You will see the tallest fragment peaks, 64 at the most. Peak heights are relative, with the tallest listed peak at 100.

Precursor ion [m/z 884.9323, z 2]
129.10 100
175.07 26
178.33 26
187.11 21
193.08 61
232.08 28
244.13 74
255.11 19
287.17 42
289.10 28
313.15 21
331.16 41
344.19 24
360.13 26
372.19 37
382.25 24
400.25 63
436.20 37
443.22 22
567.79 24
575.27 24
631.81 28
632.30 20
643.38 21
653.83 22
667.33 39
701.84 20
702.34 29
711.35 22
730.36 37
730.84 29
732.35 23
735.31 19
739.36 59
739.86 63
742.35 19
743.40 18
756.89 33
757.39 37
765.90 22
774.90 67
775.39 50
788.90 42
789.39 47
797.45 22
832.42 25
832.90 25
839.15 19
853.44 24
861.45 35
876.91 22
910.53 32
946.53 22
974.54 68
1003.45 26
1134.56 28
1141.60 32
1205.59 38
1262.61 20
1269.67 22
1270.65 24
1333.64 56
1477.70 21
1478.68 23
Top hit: GTKIKDAM[Oxidation]IC[Carbamidomethyl]AGASGVSS 0.99
PTMs: oxidation on M8 and carbamidomethylation on C10
Chemical formula: C71H125N21O27S2
Monoisotopic mass: 1767.8495 Da
Mass error: +0.3 ppm
Matched intensity: 60%
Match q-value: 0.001
Organism: Bos taurus
Observed mass: 1767.850 Da
Residues whose order the peaks leave open: G1-K3, K5-D6, A7-M8, S14-G15
What each peak is: y_2 (193.08), y_5 (436.20), b_3 (287.17), b_4 (400.25), b_6 (643.38), b_8 (861.45), b_9 (974.54), b_10 (1134.56), b_10²⁺ (567.79), b_11 (1205.59), b_12 (1262.61), b_12²⁺ (631.81), b_13 (1333.64), b_13²⁺ (667.33), b_15 (1477.70), b_15²⁺ (739.36), b_16²⁺ (788.90), b_17²⁺ (832.42), y_2-H2O (175.07), y_4-H2O (331.16), b_4-H2O (382.25), b_8-CH4SO (797.45), b_9-CH4SO (910.53), b_11-CH4SO (1141.60), b_13-CH4SO (1269.67), b_14-H2O²⁺ (701.84), b_14-NH3²⁺ (702.34), b_15-H2O²⁺ (730.36), b_15-NH3²⁺ (730.84), internal VS (187.11), internal C[Carbamidomethyl]A (232.08), internal KD (244.13), internal C[Carbamidomethyl]AG (289.10), internal C[Carbamidomethyl]AGA (360.13), b_15²⁺ isotope (739.86)

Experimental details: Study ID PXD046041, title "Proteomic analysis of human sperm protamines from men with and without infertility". The sample comes from Homo sapiens. Experimental condition: material: sperm; extract: acid-extracted protamines, gel bands of protamine 1 and 2. Digested with chymotrypsin. Analysis was carried out on Orbitrap Fusion Lumos.